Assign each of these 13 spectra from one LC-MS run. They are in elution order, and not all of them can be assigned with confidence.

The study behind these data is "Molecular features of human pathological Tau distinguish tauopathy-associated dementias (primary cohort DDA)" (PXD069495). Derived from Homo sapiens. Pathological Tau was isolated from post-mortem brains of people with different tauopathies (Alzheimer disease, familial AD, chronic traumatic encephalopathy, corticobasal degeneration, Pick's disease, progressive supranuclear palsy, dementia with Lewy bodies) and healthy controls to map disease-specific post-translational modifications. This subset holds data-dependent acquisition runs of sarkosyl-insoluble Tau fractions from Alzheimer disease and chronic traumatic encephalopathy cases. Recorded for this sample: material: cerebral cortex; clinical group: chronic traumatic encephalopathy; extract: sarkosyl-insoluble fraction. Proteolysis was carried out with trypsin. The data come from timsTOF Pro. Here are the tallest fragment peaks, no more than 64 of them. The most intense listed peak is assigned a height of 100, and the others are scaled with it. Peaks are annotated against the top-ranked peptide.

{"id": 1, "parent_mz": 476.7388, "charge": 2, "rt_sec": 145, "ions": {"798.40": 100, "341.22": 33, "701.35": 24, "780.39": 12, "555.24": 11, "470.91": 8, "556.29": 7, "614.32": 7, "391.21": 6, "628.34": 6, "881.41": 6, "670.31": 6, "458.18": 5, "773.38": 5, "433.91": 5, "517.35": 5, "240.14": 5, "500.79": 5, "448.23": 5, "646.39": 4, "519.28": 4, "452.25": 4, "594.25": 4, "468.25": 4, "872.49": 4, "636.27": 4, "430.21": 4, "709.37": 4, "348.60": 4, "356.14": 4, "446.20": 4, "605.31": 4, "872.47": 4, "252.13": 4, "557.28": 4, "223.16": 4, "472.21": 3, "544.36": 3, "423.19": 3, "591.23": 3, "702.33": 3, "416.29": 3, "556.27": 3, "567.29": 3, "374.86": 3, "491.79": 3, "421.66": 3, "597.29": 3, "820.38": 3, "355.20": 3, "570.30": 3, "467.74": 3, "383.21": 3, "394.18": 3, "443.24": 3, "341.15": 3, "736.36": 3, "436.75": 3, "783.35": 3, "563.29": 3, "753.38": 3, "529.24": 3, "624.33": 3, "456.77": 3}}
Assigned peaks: b3 = 252.13, y8²⁺ = 448.23, precursor-H2O²⁺ = 467.74, y5-NH3 = 597.29, y5 = 614.32, y6 = 701.35, y7-H2O = 780.39, y7 = 798.40
Best hit: GPPSAPPC(+71.04)R
Match probability: 0.55
Next best: another sequence or form, probability 0.45

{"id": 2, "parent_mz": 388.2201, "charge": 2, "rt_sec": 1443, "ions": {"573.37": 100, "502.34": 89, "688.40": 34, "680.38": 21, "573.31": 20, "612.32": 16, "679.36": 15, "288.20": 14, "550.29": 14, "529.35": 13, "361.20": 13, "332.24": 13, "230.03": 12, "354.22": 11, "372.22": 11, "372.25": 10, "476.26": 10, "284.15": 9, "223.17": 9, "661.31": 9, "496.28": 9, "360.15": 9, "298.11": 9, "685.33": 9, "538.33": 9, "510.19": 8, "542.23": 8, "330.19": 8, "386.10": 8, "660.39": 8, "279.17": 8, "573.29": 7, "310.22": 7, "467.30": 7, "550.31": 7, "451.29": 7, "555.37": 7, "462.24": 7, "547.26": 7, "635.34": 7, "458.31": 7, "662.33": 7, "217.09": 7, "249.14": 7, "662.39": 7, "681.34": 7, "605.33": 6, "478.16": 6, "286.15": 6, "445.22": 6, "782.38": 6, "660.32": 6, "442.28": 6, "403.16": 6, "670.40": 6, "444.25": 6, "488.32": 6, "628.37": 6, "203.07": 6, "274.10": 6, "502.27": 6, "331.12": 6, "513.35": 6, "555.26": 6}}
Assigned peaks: none
Best hit: none found

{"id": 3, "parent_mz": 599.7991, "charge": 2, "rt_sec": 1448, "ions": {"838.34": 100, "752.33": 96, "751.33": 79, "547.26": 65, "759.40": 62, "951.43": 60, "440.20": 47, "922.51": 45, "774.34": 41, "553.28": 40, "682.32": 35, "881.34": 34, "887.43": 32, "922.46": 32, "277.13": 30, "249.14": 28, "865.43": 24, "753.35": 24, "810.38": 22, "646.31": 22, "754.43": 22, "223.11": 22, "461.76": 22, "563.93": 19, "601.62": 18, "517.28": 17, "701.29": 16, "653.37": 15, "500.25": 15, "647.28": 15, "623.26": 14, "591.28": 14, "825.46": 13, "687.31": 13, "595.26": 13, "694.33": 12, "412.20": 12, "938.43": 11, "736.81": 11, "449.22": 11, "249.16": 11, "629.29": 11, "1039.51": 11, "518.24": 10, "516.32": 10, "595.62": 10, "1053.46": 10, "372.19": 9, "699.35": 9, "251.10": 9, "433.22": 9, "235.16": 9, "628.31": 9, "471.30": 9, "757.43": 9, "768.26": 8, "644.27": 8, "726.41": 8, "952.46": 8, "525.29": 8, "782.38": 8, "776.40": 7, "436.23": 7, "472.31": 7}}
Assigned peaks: none
Best hit: no peptide assigned

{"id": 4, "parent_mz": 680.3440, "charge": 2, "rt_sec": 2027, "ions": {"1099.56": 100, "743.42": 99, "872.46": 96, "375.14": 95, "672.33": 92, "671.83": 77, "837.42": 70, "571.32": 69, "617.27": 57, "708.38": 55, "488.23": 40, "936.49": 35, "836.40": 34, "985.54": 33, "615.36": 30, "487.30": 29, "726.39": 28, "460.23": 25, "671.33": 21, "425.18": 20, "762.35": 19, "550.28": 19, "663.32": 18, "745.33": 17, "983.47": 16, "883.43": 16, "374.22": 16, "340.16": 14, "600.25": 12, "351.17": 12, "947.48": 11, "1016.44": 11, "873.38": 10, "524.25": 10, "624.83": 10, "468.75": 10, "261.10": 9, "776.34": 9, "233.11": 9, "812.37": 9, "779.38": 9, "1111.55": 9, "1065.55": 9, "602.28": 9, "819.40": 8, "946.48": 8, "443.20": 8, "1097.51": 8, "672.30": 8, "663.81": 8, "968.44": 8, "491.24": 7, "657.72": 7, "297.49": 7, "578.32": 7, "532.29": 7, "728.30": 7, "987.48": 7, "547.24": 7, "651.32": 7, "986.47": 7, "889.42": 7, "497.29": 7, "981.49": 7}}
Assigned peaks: none
Best hit: not identified
Several fragments fit a peptide of similar m/z: NFYVEHPEVAR [z=2] - b3 = 425.18, b4 = 524.25, y5 = 571.32, y6 = 708.38, y7 = 837.42, y8 = 936.49, b8 = 1016.44

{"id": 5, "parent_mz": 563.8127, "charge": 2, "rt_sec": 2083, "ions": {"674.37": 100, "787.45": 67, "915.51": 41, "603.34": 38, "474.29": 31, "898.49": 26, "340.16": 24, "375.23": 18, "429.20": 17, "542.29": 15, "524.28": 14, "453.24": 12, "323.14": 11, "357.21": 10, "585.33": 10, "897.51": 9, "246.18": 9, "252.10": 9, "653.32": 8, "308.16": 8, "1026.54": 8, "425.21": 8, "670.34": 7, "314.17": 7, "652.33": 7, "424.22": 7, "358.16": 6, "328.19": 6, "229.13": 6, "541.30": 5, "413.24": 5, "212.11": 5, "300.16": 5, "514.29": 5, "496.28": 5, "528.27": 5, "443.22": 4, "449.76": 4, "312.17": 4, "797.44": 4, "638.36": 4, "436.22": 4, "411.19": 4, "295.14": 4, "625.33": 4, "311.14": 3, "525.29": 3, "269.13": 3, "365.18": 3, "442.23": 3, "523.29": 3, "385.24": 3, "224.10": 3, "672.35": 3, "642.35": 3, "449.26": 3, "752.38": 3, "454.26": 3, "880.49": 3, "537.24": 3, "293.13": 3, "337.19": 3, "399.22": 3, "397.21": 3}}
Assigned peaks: none
Best hit: no confident match

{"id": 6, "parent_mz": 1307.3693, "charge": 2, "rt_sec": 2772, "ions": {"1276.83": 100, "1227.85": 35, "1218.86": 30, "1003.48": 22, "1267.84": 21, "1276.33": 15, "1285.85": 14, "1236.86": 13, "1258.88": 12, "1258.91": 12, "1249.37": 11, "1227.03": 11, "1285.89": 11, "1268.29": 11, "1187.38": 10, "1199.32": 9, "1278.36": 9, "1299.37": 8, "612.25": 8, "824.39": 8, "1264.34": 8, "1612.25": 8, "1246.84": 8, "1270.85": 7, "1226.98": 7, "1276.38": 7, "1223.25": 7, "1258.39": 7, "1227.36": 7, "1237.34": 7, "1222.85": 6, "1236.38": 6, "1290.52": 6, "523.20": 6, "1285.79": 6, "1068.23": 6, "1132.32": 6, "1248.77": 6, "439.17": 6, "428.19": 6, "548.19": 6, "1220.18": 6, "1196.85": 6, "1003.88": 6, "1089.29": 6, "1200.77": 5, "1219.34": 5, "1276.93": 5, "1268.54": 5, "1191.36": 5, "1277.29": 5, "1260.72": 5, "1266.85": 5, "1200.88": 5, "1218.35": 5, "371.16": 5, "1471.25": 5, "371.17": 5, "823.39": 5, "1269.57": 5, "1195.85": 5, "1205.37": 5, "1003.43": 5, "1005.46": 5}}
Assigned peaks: none
Best hit: no confident match

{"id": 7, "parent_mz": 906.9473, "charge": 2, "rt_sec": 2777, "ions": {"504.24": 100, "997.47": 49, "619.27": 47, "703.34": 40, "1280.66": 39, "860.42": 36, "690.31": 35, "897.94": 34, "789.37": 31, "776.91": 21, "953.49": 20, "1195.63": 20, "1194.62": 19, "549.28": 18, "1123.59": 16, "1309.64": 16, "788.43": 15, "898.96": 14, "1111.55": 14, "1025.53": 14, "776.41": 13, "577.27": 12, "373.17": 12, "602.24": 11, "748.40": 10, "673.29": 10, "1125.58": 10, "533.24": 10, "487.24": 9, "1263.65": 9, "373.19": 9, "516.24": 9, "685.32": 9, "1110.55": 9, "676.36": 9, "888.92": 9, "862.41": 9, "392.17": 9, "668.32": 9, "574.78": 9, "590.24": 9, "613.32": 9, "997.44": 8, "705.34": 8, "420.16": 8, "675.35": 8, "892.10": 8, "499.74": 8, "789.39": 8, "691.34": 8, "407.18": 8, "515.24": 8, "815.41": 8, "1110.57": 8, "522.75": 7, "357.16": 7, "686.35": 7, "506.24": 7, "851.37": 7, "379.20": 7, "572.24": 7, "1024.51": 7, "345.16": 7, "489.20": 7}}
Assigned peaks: none
Best hit: no confident match

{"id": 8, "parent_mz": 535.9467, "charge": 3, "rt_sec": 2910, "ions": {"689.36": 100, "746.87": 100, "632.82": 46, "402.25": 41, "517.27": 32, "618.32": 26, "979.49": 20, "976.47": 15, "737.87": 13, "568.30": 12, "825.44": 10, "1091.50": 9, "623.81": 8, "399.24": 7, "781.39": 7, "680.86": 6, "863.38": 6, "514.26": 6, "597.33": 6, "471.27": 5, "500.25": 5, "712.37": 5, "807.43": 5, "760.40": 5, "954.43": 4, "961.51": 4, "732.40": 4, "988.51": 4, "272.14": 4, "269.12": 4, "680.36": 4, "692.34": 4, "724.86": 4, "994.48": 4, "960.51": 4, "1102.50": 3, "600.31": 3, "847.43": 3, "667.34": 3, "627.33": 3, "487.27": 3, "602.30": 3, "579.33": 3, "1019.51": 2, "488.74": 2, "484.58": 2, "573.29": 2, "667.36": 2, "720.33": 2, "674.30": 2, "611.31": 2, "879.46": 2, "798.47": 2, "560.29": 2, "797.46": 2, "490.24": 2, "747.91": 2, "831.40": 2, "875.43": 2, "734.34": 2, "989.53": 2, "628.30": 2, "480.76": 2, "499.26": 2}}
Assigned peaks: none
Best hit: not identified

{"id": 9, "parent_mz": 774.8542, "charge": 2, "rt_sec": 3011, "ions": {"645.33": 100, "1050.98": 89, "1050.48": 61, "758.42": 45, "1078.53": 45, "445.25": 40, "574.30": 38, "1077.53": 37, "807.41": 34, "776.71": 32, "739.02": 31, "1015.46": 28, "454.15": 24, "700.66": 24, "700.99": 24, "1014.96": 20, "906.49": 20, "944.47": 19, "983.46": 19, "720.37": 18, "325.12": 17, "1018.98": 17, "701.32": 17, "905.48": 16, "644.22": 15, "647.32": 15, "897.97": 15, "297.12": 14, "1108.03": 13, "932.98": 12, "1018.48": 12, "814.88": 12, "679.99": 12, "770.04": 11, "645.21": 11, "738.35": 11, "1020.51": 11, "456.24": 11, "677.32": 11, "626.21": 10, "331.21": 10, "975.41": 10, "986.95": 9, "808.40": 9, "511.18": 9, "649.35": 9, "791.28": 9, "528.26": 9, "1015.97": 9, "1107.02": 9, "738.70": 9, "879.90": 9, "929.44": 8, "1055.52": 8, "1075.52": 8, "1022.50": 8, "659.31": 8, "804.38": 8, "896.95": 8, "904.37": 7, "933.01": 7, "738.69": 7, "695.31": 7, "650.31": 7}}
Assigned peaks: none
Best hit: unidentified

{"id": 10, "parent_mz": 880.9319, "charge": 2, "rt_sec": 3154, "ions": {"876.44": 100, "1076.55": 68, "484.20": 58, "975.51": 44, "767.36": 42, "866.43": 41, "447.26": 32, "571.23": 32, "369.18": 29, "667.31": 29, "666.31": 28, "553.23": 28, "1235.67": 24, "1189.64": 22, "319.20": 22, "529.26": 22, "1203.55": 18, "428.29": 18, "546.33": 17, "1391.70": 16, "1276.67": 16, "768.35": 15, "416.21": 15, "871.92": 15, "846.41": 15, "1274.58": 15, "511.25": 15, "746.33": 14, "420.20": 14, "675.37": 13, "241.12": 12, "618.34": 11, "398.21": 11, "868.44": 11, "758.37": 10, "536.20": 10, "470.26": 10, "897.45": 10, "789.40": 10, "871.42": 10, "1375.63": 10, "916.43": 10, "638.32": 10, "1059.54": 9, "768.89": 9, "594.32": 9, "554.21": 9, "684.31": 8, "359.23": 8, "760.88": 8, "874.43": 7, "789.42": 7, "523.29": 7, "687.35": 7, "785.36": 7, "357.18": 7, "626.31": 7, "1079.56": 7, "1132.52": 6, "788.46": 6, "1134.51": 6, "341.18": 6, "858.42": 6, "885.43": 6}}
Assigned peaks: none
Best hit: unidentified
Several fragments fit a peptide of similar m/z: LSSVTAADTAVYYC(+71.04)AR [z=2] - y3 = 420.20, y5 = 746.33, y10 = 1203.55, y11 = 1274.58, y12 = 1375.63

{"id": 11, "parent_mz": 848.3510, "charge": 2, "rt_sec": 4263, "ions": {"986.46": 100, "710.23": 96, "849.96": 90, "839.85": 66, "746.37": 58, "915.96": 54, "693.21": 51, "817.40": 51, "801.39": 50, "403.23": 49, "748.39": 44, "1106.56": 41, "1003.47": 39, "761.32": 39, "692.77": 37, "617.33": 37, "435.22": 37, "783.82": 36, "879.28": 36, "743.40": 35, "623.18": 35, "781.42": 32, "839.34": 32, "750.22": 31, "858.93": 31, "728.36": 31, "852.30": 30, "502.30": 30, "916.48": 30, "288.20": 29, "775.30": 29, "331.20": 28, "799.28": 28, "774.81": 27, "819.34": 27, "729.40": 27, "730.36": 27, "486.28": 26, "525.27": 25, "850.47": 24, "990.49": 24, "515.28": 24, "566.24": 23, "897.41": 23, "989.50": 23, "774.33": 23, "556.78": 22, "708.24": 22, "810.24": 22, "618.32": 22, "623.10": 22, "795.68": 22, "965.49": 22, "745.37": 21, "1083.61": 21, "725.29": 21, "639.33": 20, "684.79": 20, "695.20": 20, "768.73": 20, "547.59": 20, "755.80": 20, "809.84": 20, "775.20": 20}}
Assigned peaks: none
Best hit: none found

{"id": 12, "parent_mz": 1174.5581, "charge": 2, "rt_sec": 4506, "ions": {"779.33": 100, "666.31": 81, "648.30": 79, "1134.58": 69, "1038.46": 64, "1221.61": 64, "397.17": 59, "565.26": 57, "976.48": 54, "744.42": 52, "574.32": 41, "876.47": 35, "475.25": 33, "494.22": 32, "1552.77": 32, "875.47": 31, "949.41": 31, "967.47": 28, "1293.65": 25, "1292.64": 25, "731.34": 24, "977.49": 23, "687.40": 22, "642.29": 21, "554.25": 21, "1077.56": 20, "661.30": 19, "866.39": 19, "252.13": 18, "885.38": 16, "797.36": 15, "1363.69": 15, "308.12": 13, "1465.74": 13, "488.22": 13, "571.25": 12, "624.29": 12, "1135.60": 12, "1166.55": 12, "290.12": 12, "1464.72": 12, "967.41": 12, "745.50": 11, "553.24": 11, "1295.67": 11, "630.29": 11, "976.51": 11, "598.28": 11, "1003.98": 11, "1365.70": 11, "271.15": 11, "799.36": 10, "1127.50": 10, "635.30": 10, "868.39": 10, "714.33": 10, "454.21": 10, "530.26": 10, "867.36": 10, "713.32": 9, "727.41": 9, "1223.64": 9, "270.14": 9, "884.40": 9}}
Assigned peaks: none
Best hit: no confident match

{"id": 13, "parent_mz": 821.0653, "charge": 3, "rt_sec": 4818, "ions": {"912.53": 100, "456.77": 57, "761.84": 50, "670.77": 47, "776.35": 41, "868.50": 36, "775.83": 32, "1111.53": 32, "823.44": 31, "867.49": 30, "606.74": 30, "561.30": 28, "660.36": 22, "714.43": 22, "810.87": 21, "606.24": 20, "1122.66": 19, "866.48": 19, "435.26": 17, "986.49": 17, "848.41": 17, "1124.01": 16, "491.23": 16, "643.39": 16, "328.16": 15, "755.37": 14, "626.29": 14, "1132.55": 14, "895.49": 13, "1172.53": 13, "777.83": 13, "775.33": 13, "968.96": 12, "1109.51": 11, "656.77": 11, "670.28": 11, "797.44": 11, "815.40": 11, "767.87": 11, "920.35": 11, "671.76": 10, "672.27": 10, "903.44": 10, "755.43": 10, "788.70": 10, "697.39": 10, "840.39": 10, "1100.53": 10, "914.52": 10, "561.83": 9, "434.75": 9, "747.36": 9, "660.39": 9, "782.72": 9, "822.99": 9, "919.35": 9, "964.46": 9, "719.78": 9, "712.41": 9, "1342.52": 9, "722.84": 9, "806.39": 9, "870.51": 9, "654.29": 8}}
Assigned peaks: none
Best hit: no reliable match